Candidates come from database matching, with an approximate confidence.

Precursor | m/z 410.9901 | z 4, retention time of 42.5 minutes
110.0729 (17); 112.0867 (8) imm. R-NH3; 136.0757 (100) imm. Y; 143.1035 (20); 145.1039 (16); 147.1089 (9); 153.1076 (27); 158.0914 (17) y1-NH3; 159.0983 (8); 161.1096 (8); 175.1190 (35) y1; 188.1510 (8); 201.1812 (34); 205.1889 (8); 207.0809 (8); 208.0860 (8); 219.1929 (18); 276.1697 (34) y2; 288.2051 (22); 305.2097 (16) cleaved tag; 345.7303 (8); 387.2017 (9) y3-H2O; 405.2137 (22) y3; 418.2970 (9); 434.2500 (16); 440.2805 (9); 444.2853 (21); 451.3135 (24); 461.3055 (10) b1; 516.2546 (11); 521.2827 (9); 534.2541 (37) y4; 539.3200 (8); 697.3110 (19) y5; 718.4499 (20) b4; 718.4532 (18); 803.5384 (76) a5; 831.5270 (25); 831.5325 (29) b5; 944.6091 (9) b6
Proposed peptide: [+304.2054]-RISGLIYEETR
Confidence: 0.90
Chemical formula: C65[13C]7H121N20[15N]O22 | Share of listed intensity explained: 54% | Backbone bonds with an ion: 8 of 10 | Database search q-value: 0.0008 | Protein match: Histone H4 (H4C1, P62805) | Protein positions: 46-56 | Protein's organism: Homo sapiens | Order not shown by the fragments: I2-G4

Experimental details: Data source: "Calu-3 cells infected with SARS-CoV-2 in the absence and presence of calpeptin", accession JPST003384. The biological source of the sample is Homo sapiens. The study examines how the proteome of the human lung adenocarcinoma cell line Calu-3 changes on SARS-CoV-2 infection. Infection was done with and without calpeptin, a cysteine protease inhibitor that acts on the viral protease Mpro and on host cathepsin L and calpain. Each sample was fractionated, apparently by cation exchange, and the fractions were analysed by LC-MS/MS. The protein sample was treated with trypsin for digestion. The spectra were recorded on TripleTOF 5600.